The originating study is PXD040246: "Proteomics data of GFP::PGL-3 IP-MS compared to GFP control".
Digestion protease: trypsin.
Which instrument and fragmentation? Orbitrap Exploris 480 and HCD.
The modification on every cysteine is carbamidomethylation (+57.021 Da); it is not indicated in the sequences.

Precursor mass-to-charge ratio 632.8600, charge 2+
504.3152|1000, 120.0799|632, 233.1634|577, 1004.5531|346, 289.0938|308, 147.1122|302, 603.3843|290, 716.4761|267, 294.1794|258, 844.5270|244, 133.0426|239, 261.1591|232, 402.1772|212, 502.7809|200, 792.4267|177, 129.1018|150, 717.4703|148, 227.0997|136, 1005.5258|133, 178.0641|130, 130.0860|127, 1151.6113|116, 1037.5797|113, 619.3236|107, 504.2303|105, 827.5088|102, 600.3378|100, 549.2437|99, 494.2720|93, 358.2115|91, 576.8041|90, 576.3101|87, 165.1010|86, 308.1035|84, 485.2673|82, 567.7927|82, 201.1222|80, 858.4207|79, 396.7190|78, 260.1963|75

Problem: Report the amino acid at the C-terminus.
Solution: It is lysine (K).

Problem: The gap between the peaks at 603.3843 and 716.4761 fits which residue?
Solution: Taking the difference yields 113.0918, in agreement with leucine or isoleucine (L/I), residue mass 113.0841.

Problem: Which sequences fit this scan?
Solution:
#1 IFCQIVPIFK (confident)

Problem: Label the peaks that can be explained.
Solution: y1 = 147.1122; y2 = 294.1794; y4 = 504.3152; y5 = 603.3843; y6 = 716.4761; y7 = 844.5270; y8 = 1004.5531; y8(2+) = 502.7809; y9 = 1151.6113; y9(2+) = 576.3101; b2 = 261.1591; b4 = 549.2437; y1-H2O = 129.1018; y1-NH3 = 130.0860; y7-NH3 = 827.5088; y8-NH3(2+) = 494.2720; y9-NH3(2+) = 567.7927; a2 = 233.1634; CQ internal = 289.0938; FC internal = 308.1035; PIF internal = 358.2115; CQI internal = 402.1772; imm. F = 120.0799; imm. C(cam) = 133.0426

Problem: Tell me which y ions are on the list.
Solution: y1, y2, y4, y5, y6, y7, y8 and y9.

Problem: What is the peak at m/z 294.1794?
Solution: The ion y2 gives the peak at m/z 294.1794; it corresponds to the last 2 residues (FK), charge 1+.

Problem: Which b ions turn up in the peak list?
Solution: b2 and b4.